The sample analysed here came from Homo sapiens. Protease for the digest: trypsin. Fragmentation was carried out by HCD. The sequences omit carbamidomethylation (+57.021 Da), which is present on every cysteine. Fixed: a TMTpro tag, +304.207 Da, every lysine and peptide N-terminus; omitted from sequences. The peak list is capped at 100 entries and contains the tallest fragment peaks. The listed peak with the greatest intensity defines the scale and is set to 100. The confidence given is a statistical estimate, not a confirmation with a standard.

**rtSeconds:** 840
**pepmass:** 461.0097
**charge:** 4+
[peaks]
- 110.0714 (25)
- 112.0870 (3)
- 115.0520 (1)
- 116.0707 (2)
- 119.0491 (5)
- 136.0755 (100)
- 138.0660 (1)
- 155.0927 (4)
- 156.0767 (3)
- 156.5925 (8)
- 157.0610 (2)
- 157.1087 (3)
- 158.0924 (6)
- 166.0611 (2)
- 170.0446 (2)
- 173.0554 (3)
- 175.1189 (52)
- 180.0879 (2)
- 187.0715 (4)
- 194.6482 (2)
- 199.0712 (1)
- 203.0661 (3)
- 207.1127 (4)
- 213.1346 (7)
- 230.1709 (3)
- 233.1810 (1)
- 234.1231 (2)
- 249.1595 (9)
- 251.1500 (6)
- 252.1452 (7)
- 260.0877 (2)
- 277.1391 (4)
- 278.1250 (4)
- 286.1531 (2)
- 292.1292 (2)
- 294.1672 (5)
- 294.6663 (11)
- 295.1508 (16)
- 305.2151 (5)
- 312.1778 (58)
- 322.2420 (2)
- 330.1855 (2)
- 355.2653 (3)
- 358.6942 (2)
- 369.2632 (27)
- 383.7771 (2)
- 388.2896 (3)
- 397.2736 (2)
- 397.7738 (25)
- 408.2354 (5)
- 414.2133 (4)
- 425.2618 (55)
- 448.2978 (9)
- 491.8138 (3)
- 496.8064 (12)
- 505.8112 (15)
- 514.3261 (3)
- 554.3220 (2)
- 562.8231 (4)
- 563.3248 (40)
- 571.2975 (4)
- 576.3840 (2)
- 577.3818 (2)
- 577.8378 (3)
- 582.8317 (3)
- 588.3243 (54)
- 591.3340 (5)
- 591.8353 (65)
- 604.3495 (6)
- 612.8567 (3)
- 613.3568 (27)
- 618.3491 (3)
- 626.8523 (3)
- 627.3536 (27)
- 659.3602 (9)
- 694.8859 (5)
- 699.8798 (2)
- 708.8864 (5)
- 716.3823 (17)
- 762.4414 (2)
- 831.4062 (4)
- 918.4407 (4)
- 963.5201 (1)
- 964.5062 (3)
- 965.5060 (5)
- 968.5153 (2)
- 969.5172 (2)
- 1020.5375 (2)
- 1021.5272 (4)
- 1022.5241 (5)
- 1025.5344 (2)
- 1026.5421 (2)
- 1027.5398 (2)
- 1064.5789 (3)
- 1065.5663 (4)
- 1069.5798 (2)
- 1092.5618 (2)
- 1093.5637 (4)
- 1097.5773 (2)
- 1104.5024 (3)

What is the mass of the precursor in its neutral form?
Using (m/z − 1.00728) × 4, the mass is 1840.010 Da.

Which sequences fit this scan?
KGESDGAYIHR
How sure: confident, 99%
Runners-up: none close

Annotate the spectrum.
imm(H) at 110.0714, imm(R-17) at 112.0870, imm(Y) at 136.0755, y2^2 at 156.5925, y1-18 at 157.1087, y1-17 at 158.0924, internal DG at 173.0554, y1 at 175.1189, internal GE at 187.0715, internal SD at 203.0661, y3^2 at 213.1346, internal IH at 251.1500, internal SDG at 260.0877, y4-17^2 at 286.1531, internal GAY at 292.1292, y2-18 at 294.1672, y4^2 at 294.6663, y2-17 at 295.1508, intact tag at 305.2151, y2 at 312.1778, y5^2 at 330.1855, y6^2 at 358.6942, b1^2 at 369.2632, b2^2 at 397.7738, y3-17 at 408.2354, internal YIH at 414.2133, y3 at 425.2618, b4-18^2 at 496.8064, b4^2 at 505.8112, b5-18^2 at 554.3220, b5^2 at 563.3248, y4-17 at 571.2975, b6-18^2 at 582.8317, y4 at 588.3243, b6^2 at 591.8353, b7-18^2 at 618.3491, b7^2 at 627.3536, y5 at 659.3602, b8-18^2 at 699.8798, b8^2 at 708.8864, y6 at 716.3823, y7 at 831.4062, y8 at 918.4407, y10 at 1104.5024

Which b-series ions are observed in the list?
b1, b2, b4, b5, b6, b7 and b8.

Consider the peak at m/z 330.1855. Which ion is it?
The identity of the m/z 330.1855 peak is y5^2: the last 5 residues (AYIHR), charge 2+.

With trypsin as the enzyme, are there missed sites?
1, namely after K1.